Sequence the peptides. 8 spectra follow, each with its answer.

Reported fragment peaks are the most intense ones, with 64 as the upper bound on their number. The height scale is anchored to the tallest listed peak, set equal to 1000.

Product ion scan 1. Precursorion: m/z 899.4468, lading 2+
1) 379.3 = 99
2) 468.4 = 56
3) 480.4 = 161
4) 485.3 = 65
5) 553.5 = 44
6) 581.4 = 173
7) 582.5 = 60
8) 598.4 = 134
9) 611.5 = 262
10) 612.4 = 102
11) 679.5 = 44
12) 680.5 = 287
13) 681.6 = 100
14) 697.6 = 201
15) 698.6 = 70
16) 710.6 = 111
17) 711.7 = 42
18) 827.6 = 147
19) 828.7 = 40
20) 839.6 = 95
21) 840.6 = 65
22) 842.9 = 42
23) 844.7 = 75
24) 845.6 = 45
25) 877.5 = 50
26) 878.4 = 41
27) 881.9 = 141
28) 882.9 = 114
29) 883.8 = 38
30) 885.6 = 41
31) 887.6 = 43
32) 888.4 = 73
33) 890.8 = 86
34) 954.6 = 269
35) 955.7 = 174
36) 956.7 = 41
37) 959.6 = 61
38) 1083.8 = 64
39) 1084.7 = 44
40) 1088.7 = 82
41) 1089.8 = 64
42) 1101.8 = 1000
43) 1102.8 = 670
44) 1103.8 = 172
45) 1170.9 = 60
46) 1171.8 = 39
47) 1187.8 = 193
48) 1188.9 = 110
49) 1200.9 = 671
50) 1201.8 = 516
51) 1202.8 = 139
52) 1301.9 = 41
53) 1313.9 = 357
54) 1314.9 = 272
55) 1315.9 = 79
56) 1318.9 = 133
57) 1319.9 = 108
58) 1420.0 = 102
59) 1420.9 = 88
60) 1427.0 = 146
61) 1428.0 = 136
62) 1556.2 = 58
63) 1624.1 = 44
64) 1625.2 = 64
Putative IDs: {"NEGALLVFDEVMTGFR": "99%"}
Molecular formula: C80H124N20O25S
Calculated mass: 1796.8767 Da
Error: +1.3 ppm
Intensity explained: 87%
Assignments: y3+ (379.3); y4+ (480.4); y5+ (611.5); y6+ (710.6); y7+ (839.6); y8+ (954.6); y9+ (1101.8); y10+ (1200.9); y11+ (1313.9); y12+ (1427.0); b5+ (485.3); b6+ (598.4); b7+ (697.6); b8+ (844.7); b9+ (959.6); b10+ (1088.7); b11+ (1187.8); b12+ (1318.9); b13+ (1420.0); b15+ (1624.1); y9-H2O+ (1083.8); b5-NH3+ (468.4); b6-NH3+ (581.4); b7-H2O+ (679.5); b7-NH3+ (680.5); b8-NH3+ (827.6); b11-NH3+ (1170.9); b12-NH3+ (1301.9); precursor-H2O++ (890.8); b6-NH3+ 13C (582.5); y5+ 13C (612.4); b7-NH3+ 13C (681.6); b7+ 13C (698.6); y6+ 13C (711.7); b8-NH3+ 13C (828.7); y7+ 13C (840.6); b8+ 13C (845.6); y8+ 13C (955.7); b10+ 13C (1089.8); y9+ 13C (1102.8); b11-NH3+ 13C (1171.8); b11+ 13C (1188.9); y10+ 13C (1201.8); y11+ 13C (1314.9); b12+ 13C (1319.9); b13+ 13C (1420.9); y12+ 13C (1428.0)

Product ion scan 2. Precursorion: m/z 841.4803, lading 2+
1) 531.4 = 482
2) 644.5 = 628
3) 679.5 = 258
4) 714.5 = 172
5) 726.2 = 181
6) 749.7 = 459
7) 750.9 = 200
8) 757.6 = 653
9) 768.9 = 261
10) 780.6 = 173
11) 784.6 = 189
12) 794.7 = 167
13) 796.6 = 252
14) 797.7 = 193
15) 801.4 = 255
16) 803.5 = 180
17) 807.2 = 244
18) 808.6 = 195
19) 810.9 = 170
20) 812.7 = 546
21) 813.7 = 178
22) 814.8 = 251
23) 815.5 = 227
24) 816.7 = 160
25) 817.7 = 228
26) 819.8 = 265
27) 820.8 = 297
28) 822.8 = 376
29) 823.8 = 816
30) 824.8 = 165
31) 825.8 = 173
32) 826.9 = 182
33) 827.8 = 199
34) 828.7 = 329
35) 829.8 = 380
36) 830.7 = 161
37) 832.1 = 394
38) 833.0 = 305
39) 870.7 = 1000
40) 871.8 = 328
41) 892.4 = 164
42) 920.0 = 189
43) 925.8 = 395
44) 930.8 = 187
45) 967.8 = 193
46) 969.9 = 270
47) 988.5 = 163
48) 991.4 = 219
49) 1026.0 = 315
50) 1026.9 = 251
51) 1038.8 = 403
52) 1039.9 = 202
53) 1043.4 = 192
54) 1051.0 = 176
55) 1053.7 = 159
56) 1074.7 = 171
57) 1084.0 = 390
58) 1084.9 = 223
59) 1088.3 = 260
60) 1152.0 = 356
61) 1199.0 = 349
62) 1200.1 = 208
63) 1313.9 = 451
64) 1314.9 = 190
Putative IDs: {"IAALDDGGVLLLENLR": "99%"}
Molecular formula: C74H128N20O24
Calculated mass: 1680.9410 Da
Error: +3.0 ppm
Intensity explained: 43%
Assignments: y4+ (531.4); y5+ (644.5); y6+ (757.6); y7+ (870.7); y8+ (969.9); y10+ (1084.0); y11+ (1199.0); y12+ (1313.9); y14++ (749.7); b9+ (812.7); b10+ (925.8); b11+ (1038.8); b12+ (1152.0); b9-H2O+ (794.7); b9+ 13C (813.7); y7+ 13C (871.8); b11+ 13C (1039.9); y10+ 13C (1084.9); y11+ 13C (1200.1); y12+ 13C (1314.9)

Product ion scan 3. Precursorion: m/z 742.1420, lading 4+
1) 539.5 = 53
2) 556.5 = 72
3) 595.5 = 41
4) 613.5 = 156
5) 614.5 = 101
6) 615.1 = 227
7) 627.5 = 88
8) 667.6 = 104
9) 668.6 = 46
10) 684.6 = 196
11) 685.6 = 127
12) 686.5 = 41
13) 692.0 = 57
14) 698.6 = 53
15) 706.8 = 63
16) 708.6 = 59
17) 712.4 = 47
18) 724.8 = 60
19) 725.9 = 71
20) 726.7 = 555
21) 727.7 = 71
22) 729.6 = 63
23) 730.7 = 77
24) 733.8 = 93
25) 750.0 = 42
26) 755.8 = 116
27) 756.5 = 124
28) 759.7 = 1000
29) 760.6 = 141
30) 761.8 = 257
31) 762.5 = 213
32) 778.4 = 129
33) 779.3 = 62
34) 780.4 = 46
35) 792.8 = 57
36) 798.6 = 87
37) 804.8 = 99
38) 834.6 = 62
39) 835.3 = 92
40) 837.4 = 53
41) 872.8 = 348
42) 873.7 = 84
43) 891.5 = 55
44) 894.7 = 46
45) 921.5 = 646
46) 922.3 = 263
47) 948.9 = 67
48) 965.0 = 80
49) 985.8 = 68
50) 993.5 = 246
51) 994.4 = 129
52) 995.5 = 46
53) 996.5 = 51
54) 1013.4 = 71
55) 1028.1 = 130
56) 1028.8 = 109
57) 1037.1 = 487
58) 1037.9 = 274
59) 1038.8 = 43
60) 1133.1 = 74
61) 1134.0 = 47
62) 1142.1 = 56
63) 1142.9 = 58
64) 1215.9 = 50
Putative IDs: {"WGVNVQPLSGSPANFAVYTALLRPHDR": "90%"}
Molecular formula: C135H205N39O37
Calculated mass: 2964.5359 Da
Error: +1.0 ppm
Intensity explained: 5%
Assignments: y15++ (872.8); y17++ (965.0)

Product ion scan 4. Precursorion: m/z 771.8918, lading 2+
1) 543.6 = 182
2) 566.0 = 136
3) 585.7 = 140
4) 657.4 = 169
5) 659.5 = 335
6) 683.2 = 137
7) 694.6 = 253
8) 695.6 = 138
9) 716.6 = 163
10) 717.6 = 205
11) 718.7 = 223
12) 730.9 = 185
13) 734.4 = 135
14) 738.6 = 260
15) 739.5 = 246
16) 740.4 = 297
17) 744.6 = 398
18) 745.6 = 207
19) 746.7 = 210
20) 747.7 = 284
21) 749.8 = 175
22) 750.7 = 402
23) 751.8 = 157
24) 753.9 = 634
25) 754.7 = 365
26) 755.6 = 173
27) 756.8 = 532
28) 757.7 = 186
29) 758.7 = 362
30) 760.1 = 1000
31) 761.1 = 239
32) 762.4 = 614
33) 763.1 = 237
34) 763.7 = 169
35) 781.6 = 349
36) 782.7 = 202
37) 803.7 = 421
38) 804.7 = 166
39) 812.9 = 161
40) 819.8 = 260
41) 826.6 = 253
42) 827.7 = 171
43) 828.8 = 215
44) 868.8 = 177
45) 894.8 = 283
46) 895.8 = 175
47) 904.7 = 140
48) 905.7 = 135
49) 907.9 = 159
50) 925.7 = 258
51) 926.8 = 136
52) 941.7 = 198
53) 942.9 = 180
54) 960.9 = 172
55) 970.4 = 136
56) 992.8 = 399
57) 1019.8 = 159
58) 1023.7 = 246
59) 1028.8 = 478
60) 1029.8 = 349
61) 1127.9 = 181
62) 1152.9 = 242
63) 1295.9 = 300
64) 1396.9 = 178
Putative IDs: {"TFAAEEISSM[Oxidation]VLTK": "90%"}
Molecular formula: C67H111N15O24S
Calculated mass: 1541.7647 Da
Error: +2.8 ppm
Intensity explained: 20%
Assignments: y6+ (694.6); y7+ (781.6); y8+ (894.8); y9+ (1023.7); y10+ (1152.9); b12+ (1295.9); b13+ (1396.9); b7-H2O+ (744.6); precursor-H2O++ (763.1); y6+ 13C (695.6); b7-H2O+ 13C (745.6); y7+ 13C (782.7); y8+ 13C (895.8)

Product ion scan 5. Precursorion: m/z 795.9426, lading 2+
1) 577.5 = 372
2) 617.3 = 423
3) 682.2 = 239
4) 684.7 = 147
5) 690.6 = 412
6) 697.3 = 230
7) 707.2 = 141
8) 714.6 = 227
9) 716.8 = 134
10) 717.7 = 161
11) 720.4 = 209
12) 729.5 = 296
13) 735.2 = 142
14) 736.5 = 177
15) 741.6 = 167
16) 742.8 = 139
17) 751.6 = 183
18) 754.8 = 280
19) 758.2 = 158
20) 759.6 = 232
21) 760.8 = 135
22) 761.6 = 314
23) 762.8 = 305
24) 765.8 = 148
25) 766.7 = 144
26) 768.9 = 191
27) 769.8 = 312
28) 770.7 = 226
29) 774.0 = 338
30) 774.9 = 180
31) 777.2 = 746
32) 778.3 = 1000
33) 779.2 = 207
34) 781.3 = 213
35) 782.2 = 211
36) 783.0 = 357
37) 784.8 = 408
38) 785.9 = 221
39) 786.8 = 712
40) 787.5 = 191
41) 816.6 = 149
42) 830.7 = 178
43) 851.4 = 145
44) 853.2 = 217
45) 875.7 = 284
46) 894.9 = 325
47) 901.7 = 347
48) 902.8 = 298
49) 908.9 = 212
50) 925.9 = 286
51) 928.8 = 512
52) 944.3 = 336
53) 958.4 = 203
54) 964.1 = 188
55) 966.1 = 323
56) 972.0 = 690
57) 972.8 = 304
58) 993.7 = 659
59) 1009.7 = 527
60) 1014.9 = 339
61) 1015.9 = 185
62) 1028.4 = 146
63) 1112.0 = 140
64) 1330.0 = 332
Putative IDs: {"DIIFLDLALDSTVR": "90%"}
Molecular formula: C72H119N17O23
Calculated mass: 1589.8665 Da
Error: +2.6 ppm
Intensity explained: 13%
Protein: Uncharacterized protein (SELMODRAFT_233951, D8SG17)
Location: 699-712
Protein's organism: Selaginella moellendorffii
Assignments: y5+ (577.5); y6+ (690.6); y7+ (761.6); y12++ (682.2); b7+ (830.7); b8+ (901.7); b9+ (1014.9); b9+ 13C (1015.9)

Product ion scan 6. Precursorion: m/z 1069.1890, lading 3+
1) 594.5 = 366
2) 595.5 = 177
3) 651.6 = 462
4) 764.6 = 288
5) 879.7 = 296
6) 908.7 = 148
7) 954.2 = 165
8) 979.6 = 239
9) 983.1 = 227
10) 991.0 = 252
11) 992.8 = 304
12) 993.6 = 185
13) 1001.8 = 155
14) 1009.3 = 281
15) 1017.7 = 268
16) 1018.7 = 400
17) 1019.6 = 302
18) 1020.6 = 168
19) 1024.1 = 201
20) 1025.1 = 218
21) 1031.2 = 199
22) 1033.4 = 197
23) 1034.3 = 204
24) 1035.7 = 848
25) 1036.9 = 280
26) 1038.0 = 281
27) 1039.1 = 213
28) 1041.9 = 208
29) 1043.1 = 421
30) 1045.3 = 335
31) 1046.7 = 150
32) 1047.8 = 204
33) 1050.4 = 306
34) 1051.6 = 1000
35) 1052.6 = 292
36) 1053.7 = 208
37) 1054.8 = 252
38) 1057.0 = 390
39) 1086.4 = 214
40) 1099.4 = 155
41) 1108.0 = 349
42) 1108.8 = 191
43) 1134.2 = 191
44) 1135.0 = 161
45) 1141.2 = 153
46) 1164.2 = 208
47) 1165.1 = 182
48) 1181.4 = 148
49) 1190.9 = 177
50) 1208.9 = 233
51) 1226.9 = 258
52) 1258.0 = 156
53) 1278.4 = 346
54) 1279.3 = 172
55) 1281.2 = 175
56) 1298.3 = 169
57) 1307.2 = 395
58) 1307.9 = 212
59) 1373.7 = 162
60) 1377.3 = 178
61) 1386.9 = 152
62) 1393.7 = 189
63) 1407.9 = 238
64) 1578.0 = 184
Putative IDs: {"MVLSYVDNLPTGNEEGLFYALDLGGTNFR": "90%"}
Molecular formula: C144H217N35O46S
Calculated mass: 3204.5438 Da
Error: +0.4 ppm
Intensity explained: 37%
Assignments: y6+ (651.6); y7+ (764.6); y8+ (879.7); y9+ (992.8); y11+ (1226.9); y19++ (1038.0); y20++ (1086.4); b9+ (1035.7); b18++ (991.0); b20++ (1108.0); b21++ (1164.2); b23++ (1278.4); y10-NH3+ (1046.7); y22-H2O++ (1190.9); b9-NH3+ (1018.7); b13-H2O+ (1386.9); y5+ or b5+ (594.5); y9+ 13C (993.6); b9-NH3+ 13C (1019.6); b9+ 13C (1036.9)

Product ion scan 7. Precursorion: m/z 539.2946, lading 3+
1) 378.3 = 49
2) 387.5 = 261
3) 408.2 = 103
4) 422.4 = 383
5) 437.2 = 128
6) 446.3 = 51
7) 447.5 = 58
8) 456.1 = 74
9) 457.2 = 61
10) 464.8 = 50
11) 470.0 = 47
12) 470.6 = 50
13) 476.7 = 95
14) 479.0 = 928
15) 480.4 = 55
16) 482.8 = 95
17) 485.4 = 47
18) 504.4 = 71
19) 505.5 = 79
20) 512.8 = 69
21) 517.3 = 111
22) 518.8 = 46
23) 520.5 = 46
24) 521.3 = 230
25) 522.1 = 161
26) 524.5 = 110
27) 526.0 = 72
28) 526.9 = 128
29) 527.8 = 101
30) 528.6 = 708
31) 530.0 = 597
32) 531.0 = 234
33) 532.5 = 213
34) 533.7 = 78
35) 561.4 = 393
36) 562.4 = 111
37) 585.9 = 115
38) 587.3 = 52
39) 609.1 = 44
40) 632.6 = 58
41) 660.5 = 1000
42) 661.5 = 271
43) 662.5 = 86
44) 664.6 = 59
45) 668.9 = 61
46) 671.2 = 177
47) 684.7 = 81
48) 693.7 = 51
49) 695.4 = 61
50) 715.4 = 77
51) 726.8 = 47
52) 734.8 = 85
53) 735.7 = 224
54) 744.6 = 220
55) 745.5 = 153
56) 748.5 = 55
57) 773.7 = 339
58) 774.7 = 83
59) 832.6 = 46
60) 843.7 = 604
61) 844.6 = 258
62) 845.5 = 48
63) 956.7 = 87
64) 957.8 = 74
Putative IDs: {"RFEVPDVLVDGLEK": "99%"}
Molecular formula: C73H118N18O23
Calculated mass: 1614.8617 Da
Error: +0.2 ppm
Intensity explained: 61%
Assignments: y5+ (561.4); y6+ (660.5); y7+ (773.7); y7++ (387.5); y8++ (437.2); b4+ (532.5); b6+ (744.6); b7+ (843.7); b7++ (422.4); b8+ (956.7); b8++ (479.0); b9++ (528.6); b10++ (585.9); b12++ (671.2); b13++ (735.7); y5+ 13C (562.4); y6+ 13C (661.5); y7+ 13C (774.7); b7+ 13C (844.6)

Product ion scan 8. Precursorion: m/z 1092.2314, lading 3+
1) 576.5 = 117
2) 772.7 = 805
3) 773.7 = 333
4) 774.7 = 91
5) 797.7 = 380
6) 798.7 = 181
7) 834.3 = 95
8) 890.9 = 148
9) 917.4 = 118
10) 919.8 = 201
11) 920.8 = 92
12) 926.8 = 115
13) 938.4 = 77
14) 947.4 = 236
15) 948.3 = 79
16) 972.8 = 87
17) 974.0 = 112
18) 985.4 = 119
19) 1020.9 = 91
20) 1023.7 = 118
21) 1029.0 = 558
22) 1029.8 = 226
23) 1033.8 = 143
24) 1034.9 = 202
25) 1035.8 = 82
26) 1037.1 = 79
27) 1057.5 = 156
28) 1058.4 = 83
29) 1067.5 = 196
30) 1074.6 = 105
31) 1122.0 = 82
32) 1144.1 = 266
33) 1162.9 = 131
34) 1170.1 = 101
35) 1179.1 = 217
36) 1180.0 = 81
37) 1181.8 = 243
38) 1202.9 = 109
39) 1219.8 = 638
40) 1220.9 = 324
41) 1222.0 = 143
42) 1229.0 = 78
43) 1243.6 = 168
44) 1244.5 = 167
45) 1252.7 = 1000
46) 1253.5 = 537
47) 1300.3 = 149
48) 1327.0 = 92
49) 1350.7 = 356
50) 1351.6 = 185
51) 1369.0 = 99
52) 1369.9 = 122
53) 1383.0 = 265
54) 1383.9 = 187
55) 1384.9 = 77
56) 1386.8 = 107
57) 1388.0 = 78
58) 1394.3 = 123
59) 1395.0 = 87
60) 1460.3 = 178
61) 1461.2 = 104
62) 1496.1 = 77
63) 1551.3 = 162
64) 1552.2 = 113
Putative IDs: {"AAIRDPDPVVFLENELLYGENFPVSSQVR": "90%"}
Molecular formula: C148H228N38O46
Calculated mass: 3273.6670 Da
Error: +1.6 ppm
Intensity explained: 48%
Assignments: y5+ (576.5); y7+ (772.7); y8+ (919.8); y9+ (1033.8); y10+ (1162.9); y11+ (1219.8); y12+ (1383.0); y13+ (1496.1); y16++ (926.8); b10+ (1034.9); b11+ (1181.8); b15++ (834.3); b16++ (890.9); b17++ (947.4); b18++ (1029.0); b19++ (1057.5); b20++ (1122.0); b21++ (1179.1); b24++ (1350.7); b17-H2O++ (938.4); y7+ 13C (773.7); y8+ 13C (920.8); b10+ 13C (1035.8); y11+ 13C (1220.9); y12+ 13C (1383.9)

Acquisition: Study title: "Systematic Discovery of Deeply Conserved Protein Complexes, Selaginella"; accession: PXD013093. Origin (species): Selaginella moellendorffii. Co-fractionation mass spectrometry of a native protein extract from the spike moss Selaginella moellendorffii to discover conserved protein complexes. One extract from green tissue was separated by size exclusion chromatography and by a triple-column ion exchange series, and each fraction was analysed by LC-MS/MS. Protein cleavage by trypsin. The instrument used was Orbitrap Fusion Lumos. MS2 resolution: low (0.5 m/z tolerance).